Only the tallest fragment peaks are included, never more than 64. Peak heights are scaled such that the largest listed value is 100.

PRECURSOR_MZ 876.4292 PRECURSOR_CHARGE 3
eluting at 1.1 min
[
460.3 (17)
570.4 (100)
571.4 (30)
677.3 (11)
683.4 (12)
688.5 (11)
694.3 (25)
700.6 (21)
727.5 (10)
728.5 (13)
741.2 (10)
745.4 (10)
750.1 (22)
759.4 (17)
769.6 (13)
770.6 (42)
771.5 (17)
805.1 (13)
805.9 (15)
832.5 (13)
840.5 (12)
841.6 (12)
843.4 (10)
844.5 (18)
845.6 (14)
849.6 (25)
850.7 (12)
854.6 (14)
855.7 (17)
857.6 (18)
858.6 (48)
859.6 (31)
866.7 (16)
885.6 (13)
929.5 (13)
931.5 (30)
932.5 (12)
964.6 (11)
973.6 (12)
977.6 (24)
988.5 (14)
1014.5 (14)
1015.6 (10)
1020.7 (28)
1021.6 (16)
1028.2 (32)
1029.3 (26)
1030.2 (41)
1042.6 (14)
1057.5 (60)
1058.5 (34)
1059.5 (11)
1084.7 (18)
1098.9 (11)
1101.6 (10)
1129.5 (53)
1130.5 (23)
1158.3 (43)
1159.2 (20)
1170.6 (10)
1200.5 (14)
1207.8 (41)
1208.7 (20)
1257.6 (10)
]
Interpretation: NVVM(ox)ITAQNHGFAVDEDSLPANLR
Match probability: 99%
Modified residues: oxidation on M4; Chemical formula: C112H179N33O38S; Monoisotopic mass: 2626.2809 Da; Error: -5.8 ppm; Backbone bonds with an ion: 14 of 23; Residues the ladder does not order: N1-V2, Q8-A13, P20-N22, L23-R24
Annotated peaks: b4 (460.3) | y5 (570.4) | y5 M+1 (571.4) | y6 (683.4) | b13++ (700.6) | b7-H2O (727.5) | b7 (745.4) | b14++ (750.1) | y7 (770.6) | y7 M+1 (771.5) | y8 (885.6) | b17++ (929.5) | y18++ (977.6) | y9 (1014.5) | y9 M+1 (1015.6) | y19++ (1028.2) | y20++ (1084.7) | y10 (1129.5) | y10 M+1 (1130.5) | y21++ (1158.3) | b22++ (1170.6) | y22++ (1207.8)

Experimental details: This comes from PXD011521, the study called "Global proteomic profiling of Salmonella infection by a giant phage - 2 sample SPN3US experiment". Proteolytic enzyme: trypsin. The instrument in this experiment was LTQ Orbitrap Velos. MS2 resolution: low (0.5 m/z tolerance).